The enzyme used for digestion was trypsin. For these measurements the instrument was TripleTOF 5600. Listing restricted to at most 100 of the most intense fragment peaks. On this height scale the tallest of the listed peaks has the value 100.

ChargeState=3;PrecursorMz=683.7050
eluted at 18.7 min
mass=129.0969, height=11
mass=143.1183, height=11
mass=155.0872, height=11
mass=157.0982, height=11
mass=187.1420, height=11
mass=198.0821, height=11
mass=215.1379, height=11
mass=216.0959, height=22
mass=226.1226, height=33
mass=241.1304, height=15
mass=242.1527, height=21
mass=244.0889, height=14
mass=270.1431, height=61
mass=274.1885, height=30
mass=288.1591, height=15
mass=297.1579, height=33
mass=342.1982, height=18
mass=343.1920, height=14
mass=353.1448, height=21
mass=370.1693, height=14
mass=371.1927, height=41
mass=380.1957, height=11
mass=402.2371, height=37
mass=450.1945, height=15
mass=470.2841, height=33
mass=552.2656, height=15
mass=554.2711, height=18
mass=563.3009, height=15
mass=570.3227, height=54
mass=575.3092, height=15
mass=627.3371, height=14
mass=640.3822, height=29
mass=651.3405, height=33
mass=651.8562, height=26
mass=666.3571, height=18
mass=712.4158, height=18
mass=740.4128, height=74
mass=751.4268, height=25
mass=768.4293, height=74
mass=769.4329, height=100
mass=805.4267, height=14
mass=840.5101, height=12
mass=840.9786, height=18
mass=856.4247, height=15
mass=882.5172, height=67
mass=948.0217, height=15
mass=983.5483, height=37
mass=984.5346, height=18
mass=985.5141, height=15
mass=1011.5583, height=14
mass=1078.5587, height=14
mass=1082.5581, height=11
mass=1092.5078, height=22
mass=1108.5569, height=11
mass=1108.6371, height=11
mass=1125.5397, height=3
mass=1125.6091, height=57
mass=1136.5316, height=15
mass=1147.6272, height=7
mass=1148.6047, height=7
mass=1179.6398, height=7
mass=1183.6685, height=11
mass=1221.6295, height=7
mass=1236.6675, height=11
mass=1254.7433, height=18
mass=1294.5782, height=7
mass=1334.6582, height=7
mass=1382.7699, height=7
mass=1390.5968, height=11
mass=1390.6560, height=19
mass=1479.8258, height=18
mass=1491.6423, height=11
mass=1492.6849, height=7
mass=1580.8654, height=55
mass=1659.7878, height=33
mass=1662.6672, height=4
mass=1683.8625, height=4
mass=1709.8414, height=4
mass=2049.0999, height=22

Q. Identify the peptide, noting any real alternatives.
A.
1. GPSQVTPQATVSKPTPAPSAK	0.99

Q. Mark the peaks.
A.
* 270.1431 = internal TPA
* 288.1591 = y3-NH3
* 297.1579 = internal PQA
* 353.1448 = b4-NH3
* 370.1693 = b4
* 402.2371 = y4
* 570.3227 = y6
* 740.4128 = y15(2+)
* 768.4293 = y8
* 948.0217 = y19(2+)
* 983.5483 = y10
* 1183.6685 = y12
* 1382.7699 = y14
* 1479.8258 = y15
* 1580.8654 = y16
* 2049.0999 = precursor

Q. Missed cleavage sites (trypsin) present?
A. No, none.